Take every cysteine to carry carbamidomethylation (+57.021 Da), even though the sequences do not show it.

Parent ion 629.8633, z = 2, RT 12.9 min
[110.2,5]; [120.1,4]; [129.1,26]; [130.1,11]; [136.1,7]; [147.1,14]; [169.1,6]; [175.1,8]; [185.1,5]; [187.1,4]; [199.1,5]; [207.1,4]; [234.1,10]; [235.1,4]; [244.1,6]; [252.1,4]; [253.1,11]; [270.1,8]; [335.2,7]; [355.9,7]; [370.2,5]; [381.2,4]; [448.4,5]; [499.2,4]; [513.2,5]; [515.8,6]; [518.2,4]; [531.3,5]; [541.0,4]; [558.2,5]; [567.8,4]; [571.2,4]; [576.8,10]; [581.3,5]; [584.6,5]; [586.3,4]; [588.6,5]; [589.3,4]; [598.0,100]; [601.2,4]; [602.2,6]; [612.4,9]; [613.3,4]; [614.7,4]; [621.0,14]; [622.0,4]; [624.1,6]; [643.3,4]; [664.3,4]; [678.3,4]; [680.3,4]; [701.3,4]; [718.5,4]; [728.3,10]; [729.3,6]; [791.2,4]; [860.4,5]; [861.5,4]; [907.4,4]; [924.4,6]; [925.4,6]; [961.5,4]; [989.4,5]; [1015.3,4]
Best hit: IRPLTM(ox)PVTSK [confident, 99%]
Formula: C55H99N15O16S; Calculated mass: 1257.7115 Da; Precursor mass error: +0.4 ppm; Intensity explained: 29%; Cleavages seen: 6 of 10; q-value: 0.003; Taxon: Drosophila melanogaster; Stretches of unproven order: I1-R2, P3-T5, P7-V8
Assigned peaks: 147.1 y1; 234.1 y2; 335.2 y3; 531.3 y5; 678.3 y6; 989.4 y9; 270.1 b2; 581.3 b5; 728.3 b6; 924.4 b8; 129.1 y1-H2O; 252.1 b2-H2O; 253.1 b2-NH3; 907.4 b8-NH3; 621.0 prec-H2O^2; 729.3 b6 M+1

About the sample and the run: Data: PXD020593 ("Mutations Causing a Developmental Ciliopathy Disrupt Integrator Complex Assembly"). Organisms in this study: Drosophila melanogaster and Homo sapiens. Sample conditions: strain: S2. Digestion of the proteins employed trypsin. Mass spectrometer used: Orbitrap Fusion. Low-resolution MS/MS; allow 0.5 m/z on fragment masses.